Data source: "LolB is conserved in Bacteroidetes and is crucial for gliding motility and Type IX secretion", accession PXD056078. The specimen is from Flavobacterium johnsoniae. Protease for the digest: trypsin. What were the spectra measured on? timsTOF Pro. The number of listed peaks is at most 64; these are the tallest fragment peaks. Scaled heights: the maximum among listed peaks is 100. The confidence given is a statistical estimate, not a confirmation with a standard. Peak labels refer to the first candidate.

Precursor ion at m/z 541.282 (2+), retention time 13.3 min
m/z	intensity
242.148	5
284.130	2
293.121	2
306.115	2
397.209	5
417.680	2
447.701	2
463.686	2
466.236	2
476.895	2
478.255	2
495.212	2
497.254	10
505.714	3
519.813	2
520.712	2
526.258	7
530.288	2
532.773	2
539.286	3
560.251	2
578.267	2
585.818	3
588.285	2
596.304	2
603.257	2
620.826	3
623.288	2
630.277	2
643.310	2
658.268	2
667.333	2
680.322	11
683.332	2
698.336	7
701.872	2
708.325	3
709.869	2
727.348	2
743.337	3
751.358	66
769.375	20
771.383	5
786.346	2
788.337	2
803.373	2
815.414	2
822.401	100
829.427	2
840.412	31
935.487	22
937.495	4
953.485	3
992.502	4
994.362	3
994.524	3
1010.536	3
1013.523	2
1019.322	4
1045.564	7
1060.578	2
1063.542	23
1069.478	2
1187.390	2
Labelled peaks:
242.15 b(3)
397.21 y(3)
497.25 y(10)-NH3 2+
526.26 y(4)
532.77 precursor-NH3 2+
680.32 y(6)-H2O
698.34 y(6)
751.36 y(7)-H2O
769.38 y(7)
822.40 y(8)-H2O
840.41 y(8)
935.49 y(9)-H2O
992.50 y(10)-H2O
Assignment: AGLAATAESYK
Confidence: very high, 99%
Next best: none in contention
Chemical formula: C47H76N12O17
Calculated mass: 1080.5451 Da
Matched intensity: 67%
Bond coverage: 5 of 10
Observed mass: 1080.549 Da